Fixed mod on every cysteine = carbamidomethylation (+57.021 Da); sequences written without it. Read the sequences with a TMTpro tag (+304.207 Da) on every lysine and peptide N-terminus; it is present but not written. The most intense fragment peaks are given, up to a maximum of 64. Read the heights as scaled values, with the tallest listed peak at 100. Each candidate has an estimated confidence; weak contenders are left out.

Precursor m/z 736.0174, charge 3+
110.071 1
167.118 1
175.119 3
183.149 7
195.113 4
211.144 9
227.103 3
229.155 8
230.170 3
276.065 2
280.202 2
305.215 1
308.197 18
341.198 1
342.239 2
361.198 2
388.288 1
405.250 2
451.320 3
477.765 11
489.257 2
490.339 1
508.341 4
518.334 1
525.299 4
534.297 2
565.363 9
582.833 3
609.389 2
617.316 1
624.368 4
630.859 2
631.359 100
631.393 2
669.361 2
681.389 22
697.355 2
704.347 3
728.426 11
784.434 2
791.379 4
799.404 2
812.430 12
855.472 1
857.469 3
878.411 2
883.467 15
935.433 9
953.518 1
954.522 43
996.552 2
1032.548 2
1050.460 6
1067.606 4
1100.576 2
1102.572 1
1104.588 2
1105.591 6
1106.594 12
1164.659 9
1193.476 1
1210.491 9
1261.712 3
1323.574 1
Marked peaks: y1 +R (175.119) | y2 +W (361.198) | y3 +Q (489.257) | y4 +Q (617.316) | y5 +S (704.347) | y6 +S (791.379) | y7 +S (878.411) | y8 +G (935.433) | y9 +D (1050.460) | y10 +C (1210.491) | y11 +I (1323.574) | b2 +GY (525.299) | b3 +V (624.368) | b4 +G (681.389) | b5 +M (812.430) | b6 +A (883.467) | b7 +I (996.552) | a5 (784.434) | a6 (855.472) | cleaved tag (305.215)
ID: GYVGMAICDGSSSQQWR
Match confidence: confident, 99%
Also possible: n/a
Modified residues: only the fixed ones
Chemical formula: C87[13C]7H145N25[15N]2O30S2
Mass error: +1.6 ppm
Bonds covered: 15 of 16
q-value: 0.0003
From protein: Polypeptide N-acetylgalactosaminyltransferase 11 (Galnt11, Q921L8)
Protein's organism: Mus musculus
Observed mass: 2205.030 Da
Stretches of unproven order: G1-Y2

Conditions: Organisms in this study: Acyrthosiphon pisum and Mus musculus. Conditions of this sample: material: tissue membrane protein fraction (pooled TMT mix of six tissues); tmt channels: kidney, heart, brain, liver, brown adipose tissue, white adipose tissue (2 replicates each), tissue mixture; extract: SDC-ACE enriched de-palmitoylated peptides; method: TMTpro labelling, high pH RP fractionation, Orbitrap Exploris 480, HCD; fraction: high pH fraction 05. The protease here was trypsin. The fragments were produced by HCD.